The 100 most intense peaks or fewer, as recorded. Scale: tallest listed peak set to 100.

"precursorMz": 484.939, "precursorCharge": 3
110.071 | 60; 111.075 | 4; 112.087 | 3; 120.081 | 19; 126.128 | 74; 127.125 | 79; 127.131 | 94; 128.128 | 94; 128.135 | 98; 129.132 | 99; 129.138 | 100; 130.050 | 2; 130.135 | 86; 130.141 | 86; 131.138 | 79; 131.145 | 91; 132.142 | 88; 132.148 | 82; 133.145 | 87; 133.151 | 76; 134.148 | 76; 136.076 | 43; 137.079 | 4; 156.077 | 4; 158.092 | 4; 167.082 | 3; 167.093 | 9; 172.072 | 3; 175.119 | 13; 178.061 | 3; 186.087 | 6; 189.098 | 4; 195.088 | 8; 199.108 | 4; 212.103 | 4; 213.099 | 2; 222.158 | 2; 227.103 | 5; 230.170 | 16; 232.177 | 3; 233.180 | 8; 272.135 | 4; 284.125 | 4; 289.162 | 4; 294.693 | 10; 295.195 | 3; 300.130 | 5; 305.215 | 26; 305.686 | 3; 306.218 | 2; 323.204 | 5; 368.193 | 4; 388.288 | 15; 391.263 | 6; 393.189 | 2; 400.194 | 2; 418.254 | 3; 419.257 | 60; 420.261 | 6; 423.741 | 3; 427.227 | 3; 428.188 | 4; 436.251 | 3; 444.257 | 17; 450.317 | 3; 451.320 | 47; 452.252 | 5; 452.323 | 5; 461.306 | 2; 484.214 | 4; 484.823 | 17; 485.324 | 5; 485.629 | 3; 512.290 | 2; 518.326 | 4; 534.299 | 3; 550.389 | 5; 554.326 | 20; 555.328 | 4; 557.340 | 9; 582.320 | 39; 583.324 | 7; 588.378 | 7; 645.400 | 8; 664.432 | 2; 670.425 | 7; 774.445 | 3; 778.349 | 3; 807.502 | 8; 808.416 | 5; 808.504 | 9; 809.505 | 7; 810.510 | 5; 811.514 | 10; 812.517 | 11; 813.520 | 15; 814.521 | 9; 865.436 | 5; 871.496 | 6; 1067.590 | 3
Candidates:
1. (+304.21)-NYPEGHK(+304.21): 99%
PTMs: a TMTpro tag on the N-terminus and a TMTpro tag on K7; Monoisotopic mass: 1451.8018 Da; Backbone bonds with an ion: 6 of 6; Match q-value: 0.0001; Protein: NADH dehydrogenase [ubiquinone] flavoprotein 2, mitochondrial (NDUFV2, P19404); Protein positions: 69-75; Order not shown by the fragments: none
Fragment ions:
* 451.32 = y1
* 588.38 = y2
* 294.69 = y2²⁺
* 645.40 = y3
* 323.20 = y3²⁺
* 774.45 = y4
* 871.50 = y5
* 436.25 = y5²⁺
* 419.26 = b1
* 582.32 = b2
* 808.42 = b4
* 865.44 = b5
* 391.26 = a1
* 554.33 = a2
* 167.09 = internal GH-CO
* 195.09 = internal GH
* 199.11 = internal PE-CO
* 227.10 = internal PE
* 284.13 = internal PEG
* 110.07 = H immonium
* 136.08 = Y immonium
* 305.22 = intact tag
* 126.13 = tag reporter
* 127.13 = tag reporter
* 127.13 = tag reporter
* 128.13 = tag reporter
* 128.14 = tag reporter
* 129.13 = tag reporter
* 129.14 = tag reporter
* 130.14 = tag reporter
* 130.14 = tag reporter
* 131.14 = tag reporter
* 131.15 = tag reporter
* 132.14 = tag reporter
* 132.15 = tag reporter
* 133.15 = tag reporter
* 133.15 = tag reporter
* 134.15 = tag reporter
* 111.08 = H immonium iso1
* 137.08 = Y immonium iso1
* 295.20 = y2²⁺ iso1
* 306.22 = intact tag iso1
* 420.26 = b1 iso1
* 452.32 = y1 iso1
* 555.33 = a2 iso1
* 583.32 = b2 iso1

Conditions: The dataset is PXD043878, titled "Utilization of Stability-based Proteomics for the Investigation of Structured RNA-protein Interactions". The biological material was derived from Homo sapiens. Recorded for this sample: strain: LNCaP; material: nuclear lysate. Protein digestion was performed with trypsin. Spectra from Orbitrap Exploris 480, fragmentation method HCD.